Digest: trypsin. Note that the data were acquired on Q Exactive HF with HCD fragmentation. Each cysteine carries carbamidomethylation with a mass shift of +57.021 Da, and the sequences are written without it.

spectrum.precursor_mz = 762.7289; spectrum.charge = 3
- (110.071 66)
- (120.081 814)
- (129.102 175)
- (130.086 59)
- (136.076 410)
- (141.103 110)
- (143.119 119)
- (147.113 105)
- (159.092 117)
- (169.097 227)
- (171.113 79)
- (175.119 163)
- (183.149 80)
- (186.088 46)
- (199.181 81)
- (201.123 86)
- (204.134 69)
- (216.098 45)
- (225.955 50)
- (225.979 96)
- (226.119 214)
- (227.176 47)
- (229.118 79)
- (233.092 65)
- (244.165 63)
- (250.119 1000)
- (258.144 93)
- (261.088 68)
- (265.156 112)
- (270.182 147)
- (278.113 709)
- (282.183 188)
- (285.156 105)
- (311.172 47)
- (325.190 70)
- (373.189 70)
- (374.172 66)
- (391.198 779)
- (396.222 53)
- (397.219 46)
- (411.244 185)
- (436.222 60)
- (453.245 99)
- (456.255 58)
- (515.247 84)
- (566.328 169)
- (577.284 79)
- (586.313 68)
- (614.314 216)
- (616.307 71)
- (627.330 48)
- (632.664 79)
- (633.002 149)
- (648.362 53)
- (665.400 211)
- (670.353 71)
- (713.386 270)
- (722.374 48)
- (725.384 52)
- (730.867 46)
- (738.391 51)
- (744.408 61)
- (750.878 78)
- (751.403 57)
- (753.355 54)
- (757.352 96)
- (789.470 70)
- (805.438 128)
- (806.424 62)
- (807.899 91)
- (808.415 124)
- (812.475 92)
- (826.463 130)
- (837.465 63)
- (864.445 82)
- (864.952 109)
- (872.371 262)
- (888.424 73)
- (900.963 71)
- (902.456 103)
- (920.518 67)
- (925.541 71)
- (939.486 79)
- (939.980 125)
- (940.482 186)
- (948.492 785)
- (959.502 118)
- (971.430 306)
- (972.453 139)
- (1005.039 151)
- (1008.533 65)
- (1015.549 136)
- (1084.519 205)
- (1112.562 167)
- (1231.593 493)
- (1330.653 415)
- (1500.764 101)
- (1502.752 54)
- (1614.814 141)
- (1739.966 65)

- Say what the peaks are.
  y1: 175.12
y3: 411.24
y6: 757.35
y7: 872.37
y8: 971.43
y9: 1084.52
y10: 1231.59
y10²⁺: 616.31
y11: 1330.65
y12²⁺: 722.37
y13: 1500.76
y13²⁺: 750.88
y14: 1614.81
y14²⁺: 807.90
y15²⁺: 864.45
y17²⁺: 948.49
y17³⁺: 632.66
y18²⁺: 1005.04
b2: 278.11
b3: 391.20
y17-NH3²⁺: 939.98
b2-NH3: 261.09
b3-H2O: 373.19
b3-NH3: 374.17
b9-NH3: 939.49
a2: 250.12
internal PA-CO: 141.10
internal GI-CO: 143.12
internal PA: 169.10
internal GI: 171.11
internal GIV: 270.18
internal LPA: 282.18
internal ING: 285.16
internal PAIN: 396.22
internal PAING: 453.25
internal PAINGI: 566.33
imm. H: 110.07
imm. F: 120.08
imm. Y: 136.08
y17³⁺ M+1: 633.00
y15²⁺ M+1: 864.95
y17-NH3²⁺ M+1: 940.48

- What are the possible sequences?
  #1 NYLPAINGIVFLVDCADHVR [confident]